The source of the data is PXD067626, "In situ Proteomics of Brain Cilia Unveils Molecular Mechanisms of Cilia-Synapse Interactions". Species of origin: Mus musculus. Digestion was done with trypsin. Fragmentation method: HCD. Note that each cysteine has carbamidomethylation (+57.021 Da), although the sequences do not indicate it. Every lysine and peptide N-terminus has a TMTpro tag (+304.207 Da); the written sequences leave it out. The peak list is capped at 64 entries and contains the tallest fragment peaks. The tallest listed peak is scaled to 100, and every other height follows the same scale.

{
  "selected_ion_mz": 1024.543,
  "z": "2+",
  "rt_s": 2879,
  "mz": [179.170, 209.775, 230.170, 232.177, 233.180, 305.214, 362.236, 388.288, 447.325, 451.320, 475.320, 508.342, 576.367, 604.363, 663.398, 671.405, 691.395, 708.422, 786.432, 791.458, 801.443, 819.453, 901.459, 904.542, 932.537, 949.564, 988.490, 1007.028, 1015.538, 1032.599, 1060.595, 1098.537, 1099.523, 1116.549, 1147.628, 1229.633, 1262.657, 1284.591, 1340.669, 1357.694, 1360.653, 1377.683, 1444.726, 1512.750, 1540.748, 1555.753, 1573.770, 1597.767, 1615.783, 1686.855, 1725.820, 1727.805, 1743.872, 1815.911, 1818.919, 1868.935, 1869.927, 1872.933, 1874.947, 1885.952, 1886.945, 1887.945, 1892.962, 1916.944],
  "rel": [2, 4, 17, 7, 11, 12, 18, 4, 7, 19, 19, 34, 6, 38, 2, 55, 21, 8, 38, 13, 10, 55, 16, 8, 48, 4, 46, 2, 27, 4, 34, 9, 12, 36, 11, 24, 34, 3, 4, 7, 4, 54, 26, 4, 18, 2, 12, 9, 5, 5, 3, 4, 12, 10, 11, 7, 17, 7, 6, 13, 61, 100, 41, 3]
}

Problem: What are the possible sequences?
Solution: GLESQIQSDDYGK, probability 0.99

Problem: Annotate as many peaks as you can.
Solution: 819.453 = b5, 671.405 = y3, 1377.683 = b10, 932.537 = b6, 988.490 = y6, 786.432 = y4, 604.363 = b3, 1116.549 = y7, 1262.657 = b9, 1060.595 = b7, 508.342 = y2, 1015.538 = p-H2O(2+), 1444.726 = y10, 1229.633 = y8, 691.395 = b4, 475.320 = b2, 451.320 = y1, 362.236 = b1, 1540.748 = b11, 901.459 = y5, 791.458 = a5, 1099.523 = y7-NH3, 305.214 = cleaved tag, 1573.770 = y11, 1147.628 = b8, 801.443 = b5-H2O, 1597.767 = b12, 1098.537 = y7-H2O, 904.542 = a6, 1357.694 = y9, 447.325 = a2, 576.367 = a3, 1686.855 = y12, 1512.750 = a11, 1340.669 = y9-NH3, 1360.653 = b10-NH3, 1032.599 = a7, 663.398 = a4, 1555.753 = y11-H2O